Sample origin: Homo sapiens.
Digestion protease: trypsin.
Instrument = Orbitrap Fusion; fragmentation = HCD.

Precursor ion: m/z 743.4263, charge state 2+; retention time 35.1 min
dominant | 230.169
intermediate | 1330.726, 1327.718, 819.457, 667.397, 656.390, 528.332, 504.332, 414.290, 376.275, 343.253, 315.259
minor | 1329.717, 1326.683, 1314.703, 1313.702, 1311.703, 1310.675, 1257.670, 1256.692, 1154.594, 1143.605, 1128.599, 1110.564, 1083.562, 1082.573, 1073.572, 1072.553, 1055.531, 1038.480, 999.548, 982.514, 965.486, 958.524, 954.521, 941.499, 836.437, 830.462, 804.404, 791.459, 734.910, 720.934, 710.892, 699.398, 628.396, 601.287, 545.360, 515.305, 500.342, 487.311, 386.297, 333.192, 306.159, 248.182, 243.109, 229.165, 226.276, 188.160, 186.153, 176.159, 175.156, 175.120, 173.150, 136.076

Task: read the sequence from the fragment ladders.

Since the precursor at m/z 743.4263 has charge 2+, its neutral mass is 1484.838 Da.

y-ion series, C-terminus onward, starting at 19.018 (water plus a proton):
y1 376.275: +357.257 = K(+229.16)
y2 504.332: +128.057 = Q
y3 667.397: +163.065 = Y
y4 830.462: +163.065 = Y
y5 958.524: +128.062 = Q
y6 1072.553: +114.029 = N
y7 1143.605: +71.052 = A
From the end of the y ladder to the whole peptide (MH+): 342.24 = L/I with the terminal +229.16

b series read N-terminus first; origin at a proton (1.007):
b1 343.253: +342.246 = L/I with the terminal +229.16
b2 414.290: +71.037 = A
b3 528.332: +114.042 = N
b4 656.390: +128.058 = Q
b5 819.457: +163.067 = Y
b6 982.514: +163.057 = Y
b7 1110.564: +128.050 = Q
Going from the last b ion to the whole peptide (MH+ minus water): 357.27 = K(+229.16)

Sequence matched: (+229.16)-LANQYYQK(+229.16) (theoretical mass 1484.839 Da). The ladders do not distinguish L from I.

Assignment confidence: 0.99
Peak assignments: 376.275 y1, 504.332 y2, 667.397 y3, 830.462 y4, 958.524 y5, 1072.553 y6, 1143.605 y7, 343.253 b1, 414.290 b2, 528.332 b3, 656.390 b4, 819.457 b5, 982.514 b6, 1110.564 b7, 487.311 y2-NH3, 941.499 y5-NH3, 1055.531 y6-NH3, 965.486 b6-NH3, 315.259 a1, 386.297 a2, 500.342 a3, 628.396 a4, 791.459 a5, 954.521 a6, 1082.573 a7, 734.910 parent-NH3(2+), 243.109 int NQ, 136.076 Y immonium, 230.169 tag ion